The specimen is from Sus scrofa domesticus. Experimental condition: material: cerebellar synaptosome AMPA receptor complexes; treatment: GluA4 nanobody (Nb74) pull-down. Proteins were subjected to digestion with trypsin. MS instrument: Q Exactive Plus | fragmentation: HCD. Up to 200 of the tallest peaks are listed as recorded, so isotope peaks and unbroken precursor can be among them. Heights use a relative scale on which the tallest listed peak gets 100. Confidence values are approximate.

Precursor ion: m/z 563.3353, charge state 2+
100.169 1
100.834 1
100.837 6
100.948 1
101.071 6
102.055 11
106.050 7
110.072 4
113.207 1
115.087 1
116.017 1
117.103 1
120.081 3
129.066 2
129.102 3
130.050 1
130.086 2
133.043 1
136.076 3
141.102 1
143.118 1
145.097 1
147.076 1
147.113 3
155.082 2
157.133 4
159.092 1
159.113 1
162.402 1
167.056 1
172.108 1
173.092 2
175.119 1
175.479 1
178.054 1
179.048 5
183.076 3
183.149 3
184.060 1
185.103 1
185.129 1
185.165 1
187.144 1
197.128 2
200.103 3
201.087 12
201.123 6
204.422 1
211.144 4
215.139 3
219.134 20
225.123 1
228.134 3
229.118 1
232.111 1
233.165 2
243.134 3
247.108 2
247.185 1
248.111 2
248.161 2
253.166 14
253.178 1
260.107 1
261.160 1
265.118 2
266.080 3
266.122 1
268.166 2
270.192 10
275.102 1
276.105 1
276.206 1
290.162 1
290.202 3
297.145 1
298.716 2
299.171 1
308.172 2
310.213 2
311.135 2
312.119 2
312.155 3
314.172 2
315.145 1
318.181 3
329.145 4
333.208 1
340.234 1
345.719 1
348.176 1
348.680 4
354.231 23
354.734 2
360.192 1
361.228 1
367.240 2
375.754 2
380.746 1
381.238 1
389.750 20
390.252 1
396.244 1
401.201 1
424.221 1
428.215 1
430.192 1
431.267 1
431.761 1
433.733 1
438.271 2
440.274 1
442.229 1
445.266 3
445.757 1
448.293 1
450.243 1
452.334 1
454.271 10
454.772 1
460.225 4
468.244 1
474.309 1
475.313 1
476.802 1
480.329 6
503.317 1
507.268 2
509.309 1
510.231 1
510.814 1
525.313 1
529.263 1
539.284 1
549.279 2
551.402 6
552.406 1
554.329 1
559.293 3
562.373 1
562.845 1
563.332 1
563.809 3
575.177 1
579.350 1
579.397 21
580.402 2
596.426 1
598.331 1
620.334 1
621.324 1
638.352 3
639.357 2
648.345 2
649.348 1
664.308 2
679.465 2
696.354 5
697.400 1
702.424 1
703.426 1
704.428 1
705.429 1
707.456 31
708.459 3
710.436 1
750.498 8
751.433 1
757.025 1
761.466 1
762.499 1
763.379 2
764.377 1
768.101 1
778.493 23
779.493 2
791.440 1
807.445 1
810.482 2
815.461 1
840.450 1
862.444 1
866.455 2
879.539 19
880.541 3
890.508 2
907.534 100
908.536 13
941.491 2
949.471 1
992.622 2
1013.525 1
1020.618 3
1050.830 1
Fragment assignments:
106.050 y(1) +S
219.134 y(2) +L
348.176 y(3) +E
270.192 b(2) +LR
480.329 b(4) +PL
579.397 b(5) +V
290.202 b(5)^2
707.456 b(6) +Q
354.231 b(6)^2
778.493 b(7) +A
389.750 b(7)^2
907.534 b(8) +E
454.271 b(8)^2
1020.618 b(9) +L
510.814 b(9)^2
201.123 y(2)-18
401.201 y(4)-18
529.263 y(5)-18
253.166 b(2)-17
345.719 b(6)-17^2
761.466 b(7)-17
380.746 b(7)-18^2
381.238 b(7)-17^2
890.508 b(8)-17
445.266 b(8)-18^2
445.757 b(8)-17^2
452.334 a(4)
551.402 a(5)
679.465 a(6)
750.498 a(7)
879.539 a(8)
992.622 a(9)
554.329 parent-18^2
563.332 parent^2
172.108 int(QA-28)
173.092 int(AE-28)
183.076 int(AE-18)
183.149 int(PL-28)
200.103 int(QA)
201.087 int(AE)
211.144 int(PL)
215.139 int(EL-28)
225.123 int(EL-18)
228.134 int(VQ)
243.134 int(EL)
299.171 int(VQA)
310.213 int(PLV)
311.135 int(QAE-18)
314.172 int(AEL)
329.145 int(QAE)
428.215 int(VQAE)
438.271 int(PLVQ)
442.229 int(QAEL)
509.309 int(PLVQA)
638.352 int(PLVQAE)
101.071 immonium Q
102.055 immonium E
354.734 b(6)^2 isotope
390.252 b(7)^2 isotope
454.772 b(8)^2 isotope
552.406 a(5) isotope
580.402 b(5) isotope
639.357 int(PLVQAE) isotope
708.459 b(6) isotope
779.493 b(7) isotope
880.541 a(8) isotope
908.536 b(8) isotope
Leading candidate: LRPLVQAELS - 0.99
Formula: C50H88N14O15; Calculated mass: 1124.6554 Da; Precursor mass error: +0.6 ppm; Explained intensity: 72%; Cleavages seen: 7 of 9; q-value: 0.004; Observed mass: 1124.656 Da; Termini: one end was not made by the enzyme